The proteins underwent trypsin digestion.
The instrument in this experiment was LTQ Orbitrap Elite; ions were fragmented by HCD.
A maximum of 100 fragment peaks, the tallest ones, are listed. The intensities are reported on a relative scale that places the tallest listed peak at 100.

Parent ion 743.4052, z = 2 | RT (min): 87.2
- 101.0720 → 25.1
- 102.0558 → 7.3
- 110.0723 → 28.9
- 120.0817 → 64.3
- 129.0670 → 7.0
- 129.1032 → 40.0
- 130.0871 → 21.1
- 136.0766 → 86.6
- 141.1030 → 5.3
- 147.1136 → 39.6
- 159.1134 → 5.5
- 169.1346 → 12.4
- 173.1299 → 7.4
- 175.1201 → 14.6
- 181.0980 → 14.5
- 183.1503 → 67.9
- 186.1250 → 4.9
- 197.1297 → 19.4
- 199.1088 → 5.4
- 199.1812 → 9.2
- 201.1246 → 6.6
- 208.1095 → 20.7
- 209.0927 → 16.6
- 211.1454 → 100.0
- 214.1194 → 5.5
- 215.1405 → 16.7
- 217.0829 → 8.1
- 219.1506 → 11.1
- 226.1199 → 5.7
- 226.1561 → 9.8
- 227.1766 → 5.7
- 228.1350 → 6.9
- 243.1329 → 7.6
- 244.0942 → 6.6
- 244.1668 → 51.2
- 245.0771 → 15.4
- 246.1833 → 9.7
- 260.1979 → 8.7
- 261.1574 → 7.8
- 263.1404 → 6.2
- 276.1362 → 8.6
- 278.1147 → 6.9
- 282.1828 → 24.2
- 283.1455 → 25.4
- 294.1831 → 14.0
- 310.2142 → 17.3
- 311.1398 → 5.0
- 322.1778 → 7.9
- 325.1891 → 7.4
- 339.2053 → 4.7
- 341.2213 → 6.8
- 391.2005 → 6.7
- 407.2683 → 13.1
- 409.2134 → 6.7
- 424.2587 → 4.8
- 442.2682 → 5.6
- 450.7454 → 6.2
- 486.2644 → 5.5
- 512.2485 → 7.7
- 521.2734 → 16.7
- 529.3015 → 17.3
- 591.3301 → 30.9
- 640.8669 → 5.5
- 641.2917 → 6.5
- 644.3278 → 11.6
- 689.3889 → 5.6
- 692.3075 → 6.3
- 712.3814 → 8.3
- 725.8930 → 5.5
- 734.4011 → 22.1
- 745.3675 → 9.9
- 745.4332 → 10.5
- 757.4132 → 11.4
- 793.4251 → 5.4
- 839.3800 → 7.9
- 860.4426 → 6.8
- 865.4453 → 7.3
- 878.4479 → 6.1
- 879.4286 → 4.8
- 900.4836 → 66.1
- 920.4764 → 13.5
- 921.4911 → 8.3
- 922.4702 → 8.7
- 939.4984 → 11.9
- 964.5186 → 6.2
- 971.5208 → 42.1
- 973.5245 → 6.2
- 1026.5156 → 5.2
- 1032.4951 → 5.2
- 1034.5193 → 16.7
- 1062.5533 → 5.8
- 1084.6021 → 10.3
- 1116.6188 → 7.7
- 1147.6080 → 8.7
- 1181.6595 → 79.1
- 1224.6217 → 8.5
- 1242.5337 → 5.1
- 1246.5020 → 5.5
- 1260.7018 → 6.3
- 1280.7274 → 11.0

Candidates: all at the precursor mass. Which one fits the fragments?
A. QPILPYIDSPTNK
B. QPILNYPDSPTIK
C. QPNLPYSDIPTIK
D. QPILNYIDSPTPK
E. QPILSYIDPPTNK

Candidate D. Matched b and y ions: 7 for A, 9 for B, 4 for C, 12 for D and 7 for E.

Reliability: confident
Ions assigned: 136.0766 (imm(Y)) | 244.1668 (y2) | 129.1032 (y1-H2O) | 147.1136 (y1) | 101.0720 (a1) | 734.4011 (p-H2O^2) | 130.0871 (y1-NH3) | 208.1095 (b2-H2O) | 529.3015 (y5) | 1034.5193 (y9) | 209.0927 (b2-NH3) | 920.4764 (y8) | 939.4984 (b8-H2O) | 644.3278 (y6) | 757.4132 (y7) | 226.1561 (y2-H2O) | 1147.6080 (y10) | 1224.6217 (b11-H2O) | 322.1778 (b3-NH3) | 341.2213 (ILN internal) | 391.2005 (LNY internal) | 1260.7018 (y11) | 226.1199 (b2) | 442.2682 (y4) | 424.2587 (y4-H2O) | 339.2053 (b3)